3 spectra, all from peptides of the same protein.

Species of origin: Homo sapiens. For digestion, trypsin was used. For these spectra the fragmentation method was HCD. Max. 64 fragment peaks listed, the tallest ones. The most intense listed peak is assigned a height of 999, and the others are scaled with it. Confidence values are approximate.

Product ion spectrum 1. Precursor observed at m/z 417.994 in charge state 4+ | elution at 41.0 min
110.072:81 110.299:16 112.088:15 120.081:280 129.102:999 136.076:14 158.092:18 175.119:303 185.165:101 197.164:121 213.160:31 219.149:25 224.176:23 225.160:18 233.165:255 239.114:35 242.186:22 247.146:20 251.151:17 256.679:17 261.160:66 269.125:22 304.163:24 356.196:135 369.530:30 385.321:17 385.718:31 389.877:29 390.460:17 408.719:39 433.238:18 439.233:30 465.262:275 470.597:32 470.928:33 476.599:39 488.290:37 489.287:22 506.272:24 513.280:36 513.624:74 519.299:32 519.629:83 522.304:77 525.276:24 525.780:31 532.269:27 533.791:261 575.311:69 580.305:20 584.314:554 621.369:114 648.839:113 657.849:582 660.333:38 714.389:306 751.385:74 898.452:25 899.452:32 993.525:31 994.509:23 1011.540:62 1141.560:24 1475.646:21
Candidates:
* LKLFTHLRQDLER (high)
Identified fragments:
175.119: y1
304.163: y2
532.269: y4
660.333: y5
408.719: y6++
465.262: y7++
533.791: y8++
356.196: y8+++
584.314: y9++
389.877: y9+++
657.849: y10++
714.389: y11++
476.599: y11+++
519.299: y12+++
242.186: b2
158.092: y1-NH3
525.276: y8-NH3++
575.311: y9-H2O++
648.839: y10-H2O++
224.176: b2-H2O
225.160: b2-NH3
233.165: int LF-CO
239.114: int TH
251.151: int HL
261.160: int LF
513.280: int LRQD
110.072: imm H
112.088: imm R-NH3
120.081: imm F
525.780: y8-NH3++ iso1

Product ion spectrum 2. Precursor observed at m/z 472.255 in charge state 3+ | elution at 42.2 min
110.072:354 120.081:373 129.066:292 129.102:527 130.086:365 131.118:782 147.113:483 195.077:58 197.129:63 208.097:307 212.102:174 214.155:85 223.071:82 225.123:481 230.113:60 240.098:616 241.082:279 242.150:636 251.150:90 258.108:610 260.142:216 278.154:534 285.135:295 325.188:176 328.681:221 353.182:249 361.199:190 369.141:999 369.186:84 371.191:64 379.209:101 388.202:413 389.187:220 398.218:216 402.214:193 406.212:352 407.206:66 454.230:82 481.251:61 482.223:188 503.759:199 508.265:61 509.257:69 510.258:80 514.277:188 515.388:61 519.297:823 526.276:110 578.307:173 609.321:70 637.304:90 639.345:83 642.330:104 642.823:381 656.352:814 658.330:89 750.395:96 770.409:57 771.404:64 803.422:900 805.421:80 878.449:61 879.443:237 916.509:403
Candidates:
* LQEQIFHLQMK (high)
Identified fragments:
147.113: y1
278.154: y2
406.212: y3
519.297: y4
656.352: y5
328.681: y5++
803.422: y6
402.214: y6++
916.509: y7
242.150: b2
371.191: b3
129.102: y1-H2O
130.086: y1-NH3
260.142: y2-H2O
388.202: y3-H2O
389.187: y3-NH3
514.277: y8-NH3++
578.307: y9-H2O++
642.330: y10-H2O++
642.823: y10-NH3++
225.123: b2-NH3
353.182: b3-H2O
482.223: b4-NH3
878.449: b7-H2O
879.443: b7-NH3
214.155: a2
230.113: int QE-CO
240.098: int QE-H2O
251.150: int HL
258.108: int QE
285.135: int FH
379.209: int HLQ
398.218: int IFH
526.276: int QIFH
110.072: imm H
120.081: imm F

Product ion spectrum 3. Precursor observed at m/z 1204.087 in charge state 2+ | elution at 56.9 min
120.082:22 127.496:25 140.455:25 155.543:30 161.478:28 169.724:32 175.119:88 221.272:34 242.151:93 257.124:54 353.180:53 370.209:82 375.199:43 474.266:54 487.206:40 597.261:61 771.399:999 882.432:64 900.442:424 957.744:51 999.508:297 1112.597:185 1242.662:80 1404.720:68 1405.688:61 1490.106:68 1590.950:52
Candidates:
* LQQLEEDFYELVEPAEVAER (high)
Identified fragments:
175.119: y1
375.199: y3
474.266: y4
771.399: y7
900.442: y8
999.508: y9
1112.597: y10
1404.720: y12
242.151: b2
370.209: b3
882.432: y8-H2O
353.180: b3-NH3
257.124: int QQ
487.206: int LEED
120.082: imm F

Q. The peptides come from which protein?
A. E3 ubiquitin-protein ligase Jade-2 (JADE2, Q9NQC1).

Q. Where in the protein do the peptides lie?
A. LQQLEEDFYELVEPAEVAER (397-416), LKLFTHLRQDLER (466-478), LQEQIFHLQMK (499-509).

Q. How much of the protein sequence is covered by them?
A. They cover 44 of 790 residues (6%).